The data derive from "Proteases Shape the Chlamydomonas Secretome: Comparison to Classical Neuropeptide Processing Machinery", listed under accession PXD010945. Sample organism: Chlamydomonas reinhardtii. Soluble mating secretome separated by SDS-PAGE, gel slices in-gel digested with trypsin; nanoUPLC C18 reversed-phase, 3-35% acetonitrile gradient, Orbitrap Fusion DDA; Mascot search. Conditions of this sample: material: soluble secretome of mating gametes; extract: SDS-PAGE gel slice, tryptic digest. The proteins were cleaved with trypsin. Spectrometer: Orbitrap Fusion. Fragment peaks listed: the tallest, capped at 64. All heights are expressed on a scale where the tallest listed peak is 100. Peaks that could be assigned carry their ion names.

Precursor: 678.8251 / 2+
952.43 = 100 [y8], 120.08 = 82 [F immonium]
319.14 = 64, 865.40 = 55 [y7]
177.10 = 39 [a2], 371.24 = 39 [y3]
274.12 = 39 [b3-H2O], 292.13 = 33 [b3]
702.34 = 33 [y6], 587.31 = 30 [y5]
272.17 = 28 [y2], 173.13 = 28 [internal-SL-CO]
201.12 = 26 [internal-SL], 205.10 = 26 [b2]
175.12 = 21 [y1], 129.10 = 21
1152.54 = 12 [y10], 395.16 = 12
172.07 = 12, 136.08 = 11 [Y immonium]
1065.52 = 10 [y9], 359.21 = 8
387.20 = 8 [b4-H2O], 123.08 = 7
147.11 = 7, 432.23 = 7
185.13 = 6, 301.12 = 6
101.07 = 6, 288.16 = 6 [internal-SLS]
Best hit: GFSLSYDTDVPR
Match probability: 0.99
Formula: C60H89N15O21; Monoisotopic mass: 1355.6357 Da; Precursor error: -0.1 ppm; Cleavages seen: 9 of 11; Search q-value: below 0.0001; Protein match: GHMP kinase N-terminal domain-containing protein (CHLRE_02g107600v5, A0A2K3E2P4); Precursor neutral mass: 1355.636 Da